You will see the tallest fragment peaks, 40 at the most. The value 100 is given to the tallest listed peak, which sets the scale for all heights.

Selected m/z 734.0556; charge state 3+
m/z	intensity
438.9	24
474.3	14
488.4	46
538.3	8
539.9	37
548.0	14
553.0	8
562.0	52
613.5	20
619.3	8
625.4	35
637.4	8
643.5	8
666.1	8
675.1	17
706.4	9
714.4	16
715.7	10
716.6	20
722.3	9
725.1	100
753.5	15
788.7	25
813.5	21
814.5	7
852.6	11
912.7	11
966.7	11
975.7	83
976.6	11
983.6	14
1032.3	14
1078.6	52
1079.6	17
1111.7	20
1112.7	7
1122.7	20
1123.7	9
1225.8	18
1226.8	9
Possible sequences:
1. HIFNLGHGVFPEVQPETLR(+10.01) [highly likely]
Modified residues: a heavy SILAC label on R19
Molecular formula: C95[13C]6H152N24[15N]4O27
Theoretical neutral mass: 2199.1464 Da
Cleavages seen: 7 of 18
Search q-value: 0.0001
Protein match: Uroporphyrinogen decarboxylase (hemE, A6QI15)
Location: 315-333
Species: Staphylococcus aureus
Observed mass: 2199.145 Da
Annotation:
- y6, 753.5
- y7, 852.6
- y9, 1078.6
- y9++, 539.9
- y10, 1225.8
- y10++, 613.5
- y17++, 975.7
- y18++, 1032.3
- b8++, 438.9
- b9++, 488.4
- b10, 1122.7
- b10++, 562.0
- b12++, 675.1
- y17-H2O++, 966.7
- b10-H2O++, 553.0
- b12-H2O++, 666.1
- y5 or b5, 625.4
- y14++ or b14++, 788.7
- y9 iso1, 1079.6
- b10 iso1, 1123.7
- y10 iso1, 1226.8

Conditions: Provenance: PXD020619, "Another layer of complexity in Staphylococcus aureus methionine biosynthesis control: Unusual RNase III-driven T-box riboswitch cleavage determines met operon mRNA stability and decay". Taxonomy: Staphylococcus aureus subsp. aureus str. Newman. Experimental condition: strain: Newman; material: cells; medium: chemically defined medium without methionine; treatment: methionine addition after methionine deprivation; dose: 10 mM methionine. Proteolytic enzyme: trypsin. Fragment m/z values are accurate only to about 0.5.